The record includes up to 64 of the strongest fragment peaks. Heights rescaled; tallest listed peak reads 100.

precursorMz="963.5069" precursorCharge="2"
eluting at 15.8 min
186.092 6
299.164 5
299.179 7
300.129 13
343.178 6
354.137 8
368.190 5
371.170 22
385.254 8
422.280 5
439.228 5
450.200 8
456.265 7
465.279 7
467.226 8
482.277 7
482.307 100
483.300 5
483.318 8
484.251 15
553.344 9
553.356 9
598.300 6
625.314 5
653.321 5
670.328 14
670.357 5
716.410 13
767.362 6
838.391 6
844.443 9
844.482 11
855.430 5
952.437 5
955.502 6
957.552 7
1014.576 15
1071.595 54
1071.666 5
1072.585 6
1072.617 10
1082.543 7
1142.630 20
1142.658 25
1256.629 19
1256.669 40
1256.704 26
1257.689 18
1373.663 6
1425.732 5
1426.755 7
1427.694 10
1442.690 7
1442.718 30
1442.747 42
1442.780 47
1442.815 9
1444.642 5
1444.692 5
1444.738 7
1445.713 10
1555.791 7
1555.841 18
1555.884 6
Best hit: GQNALWNAGGIQYAPPIR
Estimated probability: 99%
Precursor error: +4.4 ppm
Explained intensity: 56%
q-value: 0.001
Observed mass: 1924.999 Da
Interpreted peaks: 300.129 = b3 | 354.137 = b4-NH3 | 371.170 = b4 | 385.254 = y3 | 465.279 = y4-NH3 | 467.226 = b5-NH3 | 482.307 = y4 | 484.251 = b5 | 553.344 = y5 | 670.328 = b6 | 716.410 = y6 | 838.391 = b8-NH3 | 844.482 = y7 | 952.437 = b10-NH3 | 957.552 = y8 | 1014.576 = y9 | 1071.595 = y10 | 1082.543 = b11 | 1142.630 = y11 | 1256.669 = y12 | 1373.663 = b13 | 1425.732 = y13-NH3 | 1427.694 = b14-NH3 | 1442.747 = y13 | 1444.692 = b14 | 1555.841 = y14

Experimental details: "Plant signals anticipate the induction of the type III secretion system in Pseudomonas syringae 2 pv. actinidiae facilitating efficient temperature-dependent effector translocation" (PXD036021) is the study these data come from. Species sampled: Pseudomonas syringae. The proteins were cleaved with trypsin. Data acquired on TripleTOF 5600.